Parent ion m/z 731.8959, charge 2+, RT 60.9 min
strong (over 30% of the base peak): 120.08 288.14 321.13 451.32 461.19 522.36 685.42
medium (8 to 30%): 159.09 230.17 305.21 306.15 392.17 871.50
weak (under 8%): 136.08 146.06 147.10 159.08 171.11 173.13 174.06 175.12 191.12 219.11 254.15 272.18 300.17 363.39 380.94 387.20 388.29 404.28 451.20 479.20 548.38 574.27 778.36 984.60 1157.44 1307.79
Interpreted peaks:
y1: 451.32
y2: 522.36
y3: 685.42
y4: 871.50
b1: 174.06
b2: 321.13
b3: 392.17
b4: 479.20
b6: 778.36
b4-H2O: 461.19
b5-H2O: 574.27
a1: 146.06
a4: 451.20
internal-AS: 159.08
internal-FA-CO: 191.12
internal-FA: 219.11
internal-IW-CO: 272.18
internal-FAS-H2O: 288.14
internal-IW: 300.17
internal-FAS: 306.15
internal-SIW: 387.20
imm. F: 120.08
imm. Y: 136.08
imm. W: 159.09
intact tag: 305.21
Suggested sequence: [Acetyl]-MFASIWYAK[TMTpro]
Assignment confidence: 0.99
Molecular formula: C65[13C]7H104N12[15N]2O16S; Error: +8.3 ppm; Backbone bonds with an ion: 8 of 8; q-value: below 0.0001; Protein: Isoform 6 of Disks large homolog 2 (Dlg2, Q91XM9-6); Protein's organism: Mus musculus; Precursor neutral mass: 1461.777 Da; Order not fixed by the main ion series: none

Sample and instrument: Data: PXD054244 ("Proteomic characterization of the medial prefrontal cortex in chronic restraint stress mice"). The sample comes from Mus musculus. Sample conditions: material: medial prefrontal cortex. Enzymatic digestion was performed using trypsin. These spectra were measured on Orbitrap Fusion Lumos.